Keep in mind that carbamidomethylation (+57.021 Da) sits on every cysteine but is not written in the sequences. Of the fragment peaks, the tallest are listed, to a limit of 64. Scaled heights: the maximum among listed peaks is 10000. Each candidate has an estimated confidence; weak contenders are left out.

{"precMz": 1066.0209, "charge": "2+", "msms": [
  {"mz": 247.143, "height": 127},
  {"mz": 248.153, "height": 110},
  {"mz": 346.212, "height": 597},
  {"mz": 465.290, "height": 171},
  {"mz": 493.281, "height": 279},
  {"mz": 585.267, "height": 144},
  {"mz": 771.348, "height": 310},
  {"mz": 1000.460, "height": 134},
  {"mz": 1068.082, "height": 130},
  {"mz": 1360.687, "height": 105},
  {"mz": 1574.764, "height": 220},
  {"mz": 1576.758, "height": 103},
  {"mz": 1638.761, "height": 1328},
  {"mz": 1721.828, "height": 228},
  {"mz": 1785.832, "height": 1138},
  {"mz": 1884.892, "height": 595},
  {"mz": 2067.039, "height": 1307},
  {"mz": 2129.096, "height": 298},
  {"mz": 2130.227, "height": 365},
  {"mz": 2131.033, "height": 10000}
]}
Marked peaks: 585.27 = y4 | 771.35 = y5 | 1638.76 = y12 | 1785.83 = y13 | 1884.89 = y14 | 247.14 = b2 | 346.21 = b3 | 493.28 = b4 | 1360.69 = b11 | 1574.76 = y12-CH4SO | 1721.83 = y13-CH4SO | 2131.03 = precursor
Best candidate: FVVFPIEYHDIWQM[Oxidation]YK [0.90]
Formula: C105H143N21O25S | From protein: Ribonucleoside-diphosphate reductase subunit M2 (Rrm2, P11157) | Species: Mus musculus | Precursor neutral mass: 2130.027 Da

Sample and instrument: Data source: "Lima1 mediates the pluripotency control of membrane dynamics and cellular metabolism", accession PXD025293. The sample was sourced from Mus musculus. Conditions of this sample: treatment: proximity-dependent biotinylation of Lima1 interactors; extract: anti-biotin antibody enrichment of biotinylated peptides. Cleavage enzyme: trypsin. Source instrument: timsTOF Pro. Fragment m/z values are singly charged equivalents where a charge could be assigned, and as recorded otherwise.